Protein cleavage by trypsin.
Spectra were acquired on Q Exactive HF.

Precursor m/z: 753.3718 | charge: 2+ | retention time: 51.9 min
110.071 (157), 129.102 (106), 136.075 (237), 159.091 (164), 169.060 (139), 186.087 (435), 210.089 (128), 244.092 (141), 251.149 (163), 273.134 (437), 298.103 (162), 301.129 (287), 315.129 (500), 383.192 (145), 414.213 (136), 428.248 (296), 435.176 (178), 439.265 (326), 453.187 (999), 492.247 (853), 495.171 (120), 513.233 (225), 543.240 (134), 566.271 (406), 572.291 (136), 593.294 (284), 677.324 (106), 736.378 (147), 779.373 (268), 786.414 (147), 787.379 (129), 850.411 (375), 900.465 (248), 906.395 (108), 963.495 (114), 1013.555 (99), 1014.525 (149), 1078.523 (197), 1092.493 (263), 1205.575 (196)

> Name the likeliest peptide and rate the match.
#1 ANELDIAWTPM(ox)TK 99%

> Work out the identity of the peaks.
129.102	y1-H2O
159.091	W immonium
169.060	b2-NH3
186.087	b2
298.103	b3-NH3
315.129	b3
428.248	y4-CH4SO
492.247	y4
543.240	b5
593.294	y5
779.373	y6
786.414	y7-CH4SO
850.411	y7
963.495	y8
1014.525	y9-CH4SO
1078.523	y9

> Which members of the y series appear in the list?
y4, y5, y6, y7, y8 and y9.

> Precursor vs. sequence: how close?
Against the calculated m/z of 753.3689, the error is +3.9 ppm.

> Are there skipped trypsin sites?
No missed sites.

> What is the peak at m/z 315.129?
The signal at m/z 315.129 corresponds to b3, namely the first 3 residues (ANE), charge 1+.